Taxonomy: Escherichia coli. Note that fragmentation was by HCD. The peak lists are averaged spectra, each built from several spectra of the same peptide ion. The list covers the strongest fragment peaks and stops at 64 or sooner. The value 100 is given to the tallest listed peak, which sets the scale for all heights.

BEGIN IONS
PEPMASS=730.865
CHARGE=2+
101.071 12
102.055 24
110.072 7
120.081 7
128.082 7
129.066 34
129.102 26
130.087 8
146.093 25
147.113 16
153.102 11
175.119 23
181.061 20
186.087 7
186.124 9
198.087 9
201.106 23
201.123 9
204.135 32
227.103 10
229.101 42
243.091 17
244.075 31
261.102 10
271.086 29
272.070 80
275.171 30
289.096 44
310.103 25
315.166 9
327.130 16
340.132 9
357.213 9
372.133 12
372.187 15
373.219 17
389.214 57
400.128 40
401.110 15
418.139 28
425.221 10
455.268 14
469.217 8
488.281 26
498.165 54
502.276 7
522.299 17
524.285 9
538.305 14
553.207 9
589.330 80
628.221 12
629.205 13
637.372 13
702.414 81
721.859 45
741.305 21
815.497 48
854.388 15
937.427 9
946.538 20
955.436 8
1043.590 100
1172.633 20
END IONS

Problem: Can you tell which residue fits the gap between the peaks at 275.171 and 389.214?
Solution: The peaks are 114.043 apart, matching asparagine (N) with residue mass 114.043.

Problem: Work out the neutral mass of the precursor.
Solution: 1459.715 Da. Working: subtract the proton mass 1.00728 from the m/z, then multiply by 2.

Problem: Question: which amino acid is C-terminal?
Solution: The residue is lysine (K).

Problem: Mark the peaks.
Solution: y1 147.113 | y2 204.135 | y3 275.171 | y4 389.214 | y5 488.281 | y6 589.330 | y7 702.414 | y8 815.497 | y9 946.538 | y10 1043.590 | y10^2+ 522.299 | y11 1172.633 | b2 289.096 | b3 418.139 | y1-H2O 129.102 | y1-NH3 130.087 | y2-H2O 186.124 | y4-NH3 372.187 | b2-H2O 271.086 | b2-NH3 272.070 | b3-H2O 400.128 | b3-NH3 401.110 | b4-NH3 498.165 | b5-H2O 628.221 | b5-NH3 629.205 | b6-H2O 741.305 | b7-H2O 854.388 | b8-H2O 955.436 | a1 101.071 | a2 261.102 | precursor-H2O^2+ 721.859 | int(AG) 129.066 | int(NA) 186.087 | int(PM-CO) 201.106 | int(TV) 201.123 | int(EP) 227.103 | int(PM) 229.101 | int(TVN) 315.166 | int(PMII) 455.268 | imm. E 102.055

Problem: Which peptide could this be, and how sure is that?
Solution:
* QC[Carbamidomethyl]EPMIITVNAGK, probability 99%

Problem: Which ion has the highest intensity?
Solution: The ion y10 gives the peak at m/z 1043.590; it corresponds to the last 10 residues (PMIITVNAGK), charge 1+.

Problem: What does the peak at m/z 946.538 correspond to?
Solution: m/z 946.538 is assigned as y9, that is, the last 9 residues (MIITVNAGK), charge 1+.